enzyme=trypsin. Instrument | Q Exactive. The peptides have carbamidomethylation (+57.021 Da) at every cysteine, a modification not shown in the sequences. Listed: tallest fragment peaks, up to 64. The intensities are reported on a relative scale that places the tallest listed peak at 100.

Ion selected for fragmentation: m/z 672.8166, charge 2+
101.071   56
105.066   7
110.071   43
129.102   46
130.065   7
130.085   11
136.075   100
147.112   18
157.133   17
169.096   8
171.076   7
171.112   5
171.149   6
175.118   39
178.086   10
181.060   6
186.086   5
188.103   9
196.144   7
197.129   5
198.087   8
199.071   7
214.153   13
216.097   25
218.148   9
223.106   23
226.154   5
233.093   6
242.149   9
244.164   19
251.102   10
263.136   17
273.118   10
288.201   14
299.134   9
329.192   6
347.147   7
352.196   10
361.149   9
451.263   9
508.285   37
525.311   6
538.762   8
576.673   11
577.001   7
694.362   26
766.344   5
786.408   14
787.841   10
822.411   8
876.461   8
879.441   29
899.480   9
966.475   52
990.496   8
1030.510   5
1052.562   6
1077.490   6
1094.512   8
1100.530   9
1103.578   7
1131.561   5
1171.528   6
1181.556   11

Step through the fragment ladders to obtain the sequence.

The precursor at m/z 672.8166 with charge 2+ has a neutral mass of 1343.619 Da.

The y-ion series, read from the C-terminus, with a start of 19.018 (water plus a proton):
y1 175.118: +156.100 = R
y2 288.201: +113.083 = L/I
y3 451.263: +163.062 = Y
y4 508.285: +57.022 = G
y5 694.362: +186.077 = W
y7 879.441: +185.079 = a gap, perhaps A + N, or G + Q
y8 966.475: +87.034 = S
y10 1181.556: +215.081 = a gap, perhaps N + T, or Q + S
Difference between MH+ and the last y ion: 163.07 = Y

Reading, N- to C-terminus: Y[gap 215.081]S[gap 185.079]WGYLR (unresolved stretches are given as masses). Any L could be I.

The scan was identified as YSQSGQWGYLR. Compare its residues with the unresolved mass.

215.081 = SQ (calculated 215.091)
185.079 = GQ (calculated 185.080)
The peptide's calculated mass is 1343.626 Da.

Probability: 99%
Fragment matches: 175.118 -> y1, 288.201 -> y2, 451.263 -> y3, 508.285 -> y4, 694.362 -> y5, 879.441 -> y7, 966.475 -> y8, 1181.556 -> y10, 251.102 -> b2, 538.762 -> y9-H2O++, 233.093 -> b2-H2O, 361.149 -> b3-H2O, 223.106 -> a2, 186.086 -> internal GQ, 188.103 -> internal SQ-CO, 198.087 -> internal SQ-H2O, 216.097 -> internal SQ, 273.118 -> internal QSG, 101.071 -> imm. Q, 136.075 -> imm. Y